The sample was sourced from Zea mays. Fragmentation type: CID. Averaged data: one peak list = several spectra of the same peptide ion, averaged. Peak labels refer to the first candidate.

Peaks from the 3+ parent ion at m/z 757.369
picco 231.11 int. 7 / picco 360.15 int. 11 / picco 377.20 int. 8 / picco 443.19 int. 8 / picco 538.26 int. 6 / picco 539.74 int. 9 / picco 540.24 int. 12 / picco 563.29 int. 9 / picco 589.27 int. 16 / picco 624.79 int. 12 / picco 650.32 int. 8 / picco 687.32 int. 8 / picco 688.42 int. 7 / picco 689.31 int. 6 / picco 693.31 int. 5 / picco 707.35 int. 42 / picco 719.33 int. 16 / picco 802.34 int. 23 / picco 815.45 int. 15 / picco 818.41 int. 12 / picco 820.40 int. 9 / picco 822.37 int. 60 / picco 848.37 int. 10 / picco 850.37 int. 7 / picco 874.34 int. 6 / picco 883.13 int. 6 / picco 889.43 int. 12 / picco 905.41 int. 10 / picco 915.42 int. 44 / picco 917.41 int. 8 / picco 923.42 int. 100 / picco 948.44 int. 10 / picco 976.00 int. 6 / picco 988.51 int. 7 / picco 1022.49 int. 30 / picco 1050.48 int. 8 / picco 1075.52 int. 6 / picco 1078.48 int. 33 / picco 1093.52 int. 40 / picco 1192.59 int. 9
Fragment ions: 377.20 y3, 563.29 y5, 650.32 y6, 707.35 y7, 822.37 y8, 923.42 y9, 1022.49 y10, 1093.52 y11, 1192.59 y12, 231.11 b2, 360.15 b3, 687.32 b6, 802.34 b7, 915.42 b8, 1078.48 b9, 905.41 y9-H2O, 1075.52 y11-H2O, 538.26 b5-H2O, 1050.48 a9, 443.19 int PVMD, 719.33 int PVMDLY
Rank 1: MVEPVMDLYVAVTDGSSVETK, firm, 99%
Modifications: none; Molecular formula: C98H160N22O35S2; Bonds covered: 14 of 20; Order taken from the database: M1-V2, P4-M6, S17-V18, E19-K21